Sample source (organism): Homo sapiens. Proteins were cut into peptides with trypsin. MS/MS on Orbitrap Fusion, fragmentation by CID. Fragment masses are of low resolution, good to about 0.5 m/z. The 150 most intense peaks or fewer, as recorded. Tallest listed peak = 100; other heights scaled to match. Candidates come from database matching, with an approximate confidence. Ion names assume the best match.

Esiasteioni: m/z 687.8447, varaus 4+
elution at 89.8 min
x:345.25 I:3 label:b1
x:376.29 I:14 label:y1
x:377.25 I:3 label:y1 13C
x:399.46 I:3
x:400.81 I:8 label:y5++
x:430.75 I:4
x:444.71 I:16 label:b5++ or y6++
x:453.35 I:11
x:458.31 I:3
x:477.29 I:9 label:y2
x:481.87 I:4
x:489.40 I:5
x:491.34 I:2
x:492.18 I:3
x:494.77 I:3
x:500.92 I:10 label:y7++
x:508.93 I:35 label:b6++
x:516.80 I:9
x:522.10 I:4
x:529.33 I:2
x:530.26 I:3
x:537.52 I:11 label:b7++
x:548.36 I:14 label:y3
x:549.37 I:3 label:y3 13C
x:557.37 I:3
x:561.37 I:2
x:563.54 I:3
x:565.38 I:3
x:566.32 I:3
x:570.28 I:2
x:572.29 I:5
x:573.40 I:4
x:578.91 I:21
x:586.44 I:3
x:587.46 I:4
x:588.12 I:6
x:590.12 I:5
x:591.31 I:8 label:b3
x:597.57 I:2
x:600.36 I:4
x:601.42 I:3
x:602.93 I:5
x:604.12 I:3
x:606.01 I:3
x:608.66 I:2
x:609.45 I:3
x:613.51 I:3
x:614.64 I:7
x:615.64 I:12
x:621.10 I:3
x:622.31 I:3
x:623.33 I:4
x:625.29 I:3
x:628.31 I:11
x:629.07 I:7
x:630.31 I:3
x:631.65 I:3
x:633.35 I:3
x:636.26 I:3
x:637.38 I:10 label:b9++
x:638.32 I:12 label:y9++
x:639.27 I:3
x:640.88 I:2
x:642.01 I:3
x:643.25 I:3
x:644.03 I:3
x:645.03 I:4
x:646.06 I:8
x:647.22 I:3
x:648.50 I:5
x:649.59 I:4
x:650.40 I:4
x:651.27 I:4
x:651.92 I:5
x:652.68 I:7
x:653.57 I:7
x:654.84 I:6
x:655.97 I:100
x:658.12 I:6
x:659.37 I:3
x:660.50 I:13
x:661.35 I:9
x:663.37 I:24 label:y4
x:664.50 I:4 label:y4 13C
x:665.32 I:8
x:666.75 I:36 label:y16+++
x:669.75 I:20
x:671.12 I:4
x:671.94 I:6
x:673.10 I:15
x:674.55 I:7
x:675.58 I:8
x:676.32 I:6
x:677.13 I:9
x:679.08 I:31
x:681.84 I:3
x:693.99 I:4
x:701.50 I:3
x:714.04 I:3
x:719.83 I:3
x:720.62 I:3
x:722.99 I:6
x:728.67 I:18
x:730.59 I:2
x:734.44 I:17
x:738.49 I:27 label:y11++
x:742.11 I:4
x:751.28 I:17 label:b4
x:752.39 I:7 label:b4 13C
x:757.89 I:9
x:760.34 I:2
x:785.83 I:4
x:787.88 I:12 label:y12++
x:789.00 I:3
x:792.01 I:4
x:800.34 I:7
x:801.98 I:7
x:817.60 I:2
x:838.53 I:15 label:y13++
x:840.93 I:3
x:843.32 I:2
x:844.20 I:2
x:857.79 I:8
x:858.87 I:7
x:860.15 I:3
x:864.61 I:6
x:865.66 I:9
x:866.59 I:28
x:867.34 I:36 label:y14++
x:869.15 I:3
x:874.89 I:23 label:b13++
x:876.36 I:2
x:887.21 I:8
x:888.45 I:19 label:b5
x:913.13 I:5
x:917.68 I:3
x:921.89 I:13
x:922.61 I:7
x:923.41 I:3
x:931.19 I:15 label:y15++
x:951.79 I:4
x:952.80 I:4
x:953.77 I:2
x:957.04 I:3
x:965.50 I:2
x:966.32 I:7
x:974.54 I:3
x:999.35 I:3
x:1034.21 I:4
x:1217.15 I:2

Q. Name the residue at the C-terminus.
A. Lysine, K.

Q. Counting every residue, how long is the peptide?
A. 20 amino acid residues.

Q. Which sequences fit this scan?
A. (tmt)-DFVC(cam)HQGTVLSC(cam)DISHDATK(tmt), probability 99%

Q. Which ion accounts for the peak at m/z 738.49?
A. The peak at m/z 738.49 is the ion y11++, which here means the last 11 residues (LSCDISHDATK), charge 2+.

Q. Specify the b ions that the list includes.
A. b1, b3, b4, b5, b6, b7, b9 and b13.